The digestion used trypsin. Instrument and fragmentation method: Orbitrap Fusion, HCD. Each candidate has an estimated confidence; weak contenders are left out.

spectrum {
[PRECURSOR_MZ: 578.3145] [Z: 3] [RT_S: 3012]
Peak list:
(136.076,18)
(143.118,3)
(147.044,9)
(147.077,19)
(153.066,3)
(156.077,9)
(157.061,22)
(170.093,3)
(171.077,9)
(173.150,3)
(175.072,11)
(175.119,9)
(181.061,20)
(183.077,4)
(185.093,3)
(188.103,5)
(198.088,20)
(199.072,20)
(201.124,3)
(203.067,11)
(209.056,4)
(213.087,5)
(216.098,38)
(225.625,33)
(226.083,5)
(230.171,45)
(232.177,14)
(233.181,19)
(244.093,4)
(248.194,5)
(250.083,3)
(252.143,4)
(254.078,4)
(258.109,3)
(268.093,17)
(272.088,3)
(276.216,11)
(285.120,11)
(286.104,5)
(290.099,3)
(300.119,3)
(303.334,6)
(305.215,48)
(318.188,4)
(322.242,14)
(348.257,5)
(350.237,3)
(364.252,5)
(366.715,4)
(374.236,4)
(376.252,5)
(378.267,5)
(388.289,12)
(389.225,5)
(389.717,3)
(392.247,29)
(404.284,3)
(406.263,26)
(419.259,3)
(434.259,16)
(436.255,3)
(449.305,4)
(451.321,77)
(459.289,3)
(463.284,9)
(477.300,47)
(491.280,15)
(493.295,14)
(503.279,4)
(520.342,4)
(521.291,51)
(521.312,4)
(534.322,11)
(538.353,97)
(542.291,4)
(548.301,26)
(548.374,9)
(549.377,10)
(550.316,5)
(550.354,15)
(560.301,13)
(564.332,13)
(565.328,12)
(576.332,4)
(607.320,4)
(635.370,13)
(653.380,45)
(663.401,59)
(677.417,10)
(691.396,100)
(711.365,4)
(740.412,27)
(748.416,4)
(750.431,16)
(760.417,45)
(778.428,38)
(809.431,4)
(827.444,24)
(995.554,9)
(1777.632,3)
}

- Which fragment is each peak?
  int(SSD-H2O) at 272.088, int(SSD) at 290.099, cleaved tag at 305.215, y3-H2O 2+ at 318.188, a1 at 364.252, b1 at 392.247, y1 at 451.321, a2 at 493.295, b2-H2O at 503.279, y2-H2O at 520.342, b2 at 521.291, y2 at 538.353, a3 at 550.316, b3-H2O at 560.301, y3-H2O at 635.370, y3 at 653.380, a4 at 663.401, b4 at 691.396, y4 at 740.412, a5 at 750.431, b5-H2O at 760.417, b5 at 778.428, y5-H2O at 809.431, y5 at 827.444

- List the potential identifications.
  (+304.21)-SEGLSQSSDSK(+304.21)
Posterior probability: 0.99

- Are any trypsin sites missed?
  None were missed.